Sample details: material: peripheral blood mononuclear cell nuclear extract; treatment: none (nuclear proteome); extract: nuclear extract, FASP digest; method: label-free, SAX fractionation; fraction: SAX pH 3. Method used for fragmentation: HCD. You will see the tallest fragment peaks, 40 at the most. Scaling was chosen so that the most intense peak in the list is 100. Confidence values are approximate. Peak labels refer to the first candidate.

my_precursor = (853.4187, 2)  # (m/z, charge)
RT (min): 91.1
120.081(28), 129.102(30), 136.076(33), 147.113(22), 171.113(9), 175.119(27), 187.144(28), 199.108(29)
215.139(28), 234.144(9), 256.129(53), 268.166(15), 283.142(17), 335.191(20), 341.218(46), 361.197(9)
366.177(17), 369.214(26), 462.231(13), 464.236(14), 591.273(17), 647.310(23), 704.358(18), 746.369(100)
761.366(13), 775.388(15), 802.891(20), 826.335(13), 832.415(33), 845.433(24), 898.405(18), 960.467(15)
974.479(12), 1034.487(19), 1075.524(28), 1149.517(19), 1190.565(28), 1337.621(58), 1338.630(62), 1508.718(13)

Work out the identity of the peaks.
120.081 is imm. F | 129.102 is y1-18 | 147.113 is y1 | 171.113 is a2 | 199.108 is b2 | 234.144 is y2 | 256.129 is b3 | 268.166 is internal-PGI | 283.142 is internal-PNA | 335.191 is y3 | 341.218 is a4 | 369.214 is b4 | 464.236 is y4 | 746.369 is y7 | 802.891 is y15^2 | 845.433 is y8 | 960.467 is b9 | 974.479 is y9 | 1075.524 is y10 | 1190.565 is y11 | 1337.621 is y12 | 1338.630 is y12 isotope

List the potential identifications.
TPGIFDTEVPNAETSK
P(correct): 0.99
Runners-up: -